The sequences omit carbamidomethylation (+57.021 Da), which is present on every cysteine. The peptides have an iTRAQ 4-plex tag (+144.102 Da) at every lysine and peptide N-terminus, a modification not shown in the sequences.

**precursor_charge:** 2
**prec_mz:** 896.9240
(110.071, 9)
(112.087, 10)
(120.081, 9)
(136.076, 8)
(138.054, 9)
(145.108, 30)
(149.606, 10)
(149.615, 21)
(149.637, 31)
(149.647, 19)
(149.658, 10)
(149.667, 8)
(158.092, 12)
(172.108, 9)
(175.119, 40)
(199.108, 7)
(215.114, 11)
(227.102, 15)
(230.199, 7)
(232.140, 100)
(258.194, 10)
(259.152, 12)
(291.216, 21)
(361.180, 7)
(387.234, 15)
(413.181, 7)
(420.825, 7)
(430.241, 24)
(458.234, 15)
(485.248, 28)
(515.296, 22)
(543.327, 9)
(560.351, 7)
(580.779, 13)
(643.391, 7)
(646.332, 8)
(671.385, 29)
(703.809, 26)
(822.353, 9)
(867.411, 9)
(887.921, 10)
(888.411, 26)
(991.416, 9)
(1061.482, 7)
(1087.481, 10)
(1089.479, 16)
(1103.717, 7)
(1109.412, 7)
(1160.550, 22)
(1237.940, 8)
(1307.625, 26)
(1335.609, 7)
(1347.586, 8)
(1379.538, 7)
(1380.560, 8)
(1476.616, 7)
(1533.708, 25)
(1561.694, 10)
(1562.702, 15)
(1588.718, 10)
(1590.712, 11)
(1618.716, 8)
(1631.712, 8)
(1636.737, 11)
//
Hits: not identified
Observed mass: 1791.833 Da

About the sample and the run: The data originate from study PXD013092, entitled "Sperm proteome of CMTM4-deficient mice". This sample is of Mus musculus origin. Sample details: material: sperm; itraq mix: Cmtm4 knockout and wild type. The proteins had been digested by trypsin. The spectra were recorded on Q Exactive.